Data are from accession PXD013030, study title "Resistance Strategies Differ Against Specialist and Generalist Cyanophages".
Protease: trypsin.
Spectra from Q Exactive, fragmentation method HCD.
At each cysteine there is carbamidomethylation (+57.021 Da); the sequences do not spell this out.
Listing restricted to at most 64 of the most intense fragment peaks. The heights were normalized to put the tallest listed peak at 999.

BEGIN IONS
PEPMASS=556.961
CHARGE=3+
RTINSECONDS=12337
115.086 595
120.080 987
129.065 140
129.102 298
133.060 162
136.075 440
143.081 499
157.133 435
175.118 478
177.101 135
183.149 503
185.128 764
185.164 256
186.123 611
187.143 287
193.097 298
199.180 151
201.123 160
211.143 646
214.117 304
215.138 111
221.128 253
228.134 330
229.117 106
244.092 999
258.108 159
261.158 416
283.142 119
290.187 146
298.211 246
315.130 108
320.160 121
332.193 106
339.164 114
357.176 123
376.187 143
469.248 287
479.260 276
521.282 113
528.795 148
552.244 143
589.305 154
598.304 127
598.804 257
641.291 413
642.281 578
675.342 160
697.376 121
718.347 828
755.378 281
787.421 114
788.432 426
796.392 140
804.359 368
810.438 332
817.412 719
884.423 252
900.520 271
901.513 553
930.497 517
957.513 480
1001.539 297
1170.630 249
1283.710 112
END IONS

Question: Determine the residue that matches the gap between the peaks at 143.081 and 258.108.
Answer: They sit 115.027 apart, and that matches aspartate (D) (residue mass 115.027).

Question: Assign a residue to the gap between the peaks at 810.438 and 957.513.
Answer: They sit 147.075 apart, and that matches phenylalanine (F) (residue mass 147.068).

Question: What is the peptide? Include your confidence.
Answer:
- AADQLNVFDLLHANK (99%)

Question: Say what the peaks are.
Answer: 261.158 = y2, 332.193 = y3, 469.248 = y4, 810.438 = y7, 957.513 = y8, 479.260 = y8^2+, 528.795 = y9^2+, 1170.630 = y10, 1283.710 = y11, 143.081 = b2, 258.108 = b3, 129.102 = y1-18, 697.376 = y12-18^2+, 755.378 = y13-17^2+, 115.086 = a2, 315.130 = internal ADQ, 357.176 = internal DQL, 376.187 = internal FDL, 120.080 = F immonium

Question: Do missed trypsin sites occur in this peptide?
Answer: No missed cleavages.

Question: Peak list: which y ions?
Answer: y2, y3, y4, y7, y8, y9, y10 and y11.

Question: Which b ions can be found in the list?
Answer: b2 and b3.

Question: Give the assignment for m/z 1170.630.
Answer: Assignment for m/z 1170.630: y10, i.e. the last 10 residues (NVFDLLHANK), charge 1+.